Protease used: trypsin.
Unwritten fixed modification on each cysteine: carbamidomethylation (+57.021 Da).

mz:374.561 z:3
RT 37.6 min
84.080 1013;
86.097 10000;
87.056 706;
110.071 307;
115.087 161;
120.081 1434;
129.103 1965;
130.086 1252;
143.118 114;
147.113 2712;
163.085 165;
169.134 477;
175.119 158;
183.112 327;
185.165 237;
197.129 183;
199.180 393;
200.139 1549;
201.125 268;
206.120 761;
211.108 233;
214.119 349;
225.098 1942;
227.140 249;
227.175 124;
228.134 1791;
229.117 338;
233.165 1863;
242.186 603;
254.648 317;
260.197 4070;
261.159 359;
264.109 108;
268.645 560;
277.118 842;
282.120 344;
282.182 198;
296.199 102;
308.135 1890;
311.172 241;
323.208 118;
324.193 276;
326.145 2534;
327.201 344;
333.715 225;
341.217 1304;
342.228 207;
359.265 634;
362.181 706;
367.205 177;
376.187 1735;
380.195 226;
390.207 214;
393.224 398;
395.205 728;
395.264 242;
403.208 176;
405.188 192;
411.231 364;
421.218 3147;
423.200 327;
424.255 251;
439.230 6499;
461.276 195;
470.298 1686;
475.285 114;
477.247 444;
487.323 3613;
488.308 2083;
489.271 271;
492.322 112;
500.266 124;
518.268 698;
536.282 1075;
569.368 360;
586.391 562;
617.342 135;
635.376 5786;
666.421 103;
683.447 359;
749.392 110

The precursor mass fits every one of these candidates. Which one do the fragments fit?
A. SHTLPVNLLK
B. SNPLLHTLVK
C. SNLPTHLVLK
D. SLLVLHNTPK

A
Matched b and y ion counts: 12 for A, 2 for B, 3 for C and 3 for D.

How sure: 99%
Explained peaks: 84.08 = Imm-K-NH3, 86.10 = Imm-L/I, 87.06 = Imm-N, 110.07 = Imm-H, 129.10 = y1-H2O, 130.09 = y1-NH3, 147.11 = y1, 169.13 = internal PV-CO, 197.13 = internal PV, 199.18 = internal LL-CO, 200.14 = internal NL-CO, 214.12 = internal VN, 225.10 = b2, 227.18 = internal LL, 228.13 = internal NL, 242.19 = y2-H2O, 260.20 = y2, 268.65 = b5 2+, 308.14 = b3-H2O, 311.17 = internal PVN, 326.15 = b3, 327.20 = internal VNL, 333.72 = y6-NH3 2+, 341.22 = internal NLL, 342.23 = y6 2+, 421.22 = b4-H2O, 424.26 = internal LPVN, 439.23 = b4, 470.30 = y4-NH3, 487.32 = y4, 518.27 = b5-H2O, 536.28 = b5, 569.37 = y5-NH3, 586.39 = y5, 617.34 = b6-H2O, 666.42 = y6-NH3, 683.45 = y6, 749.39 = b7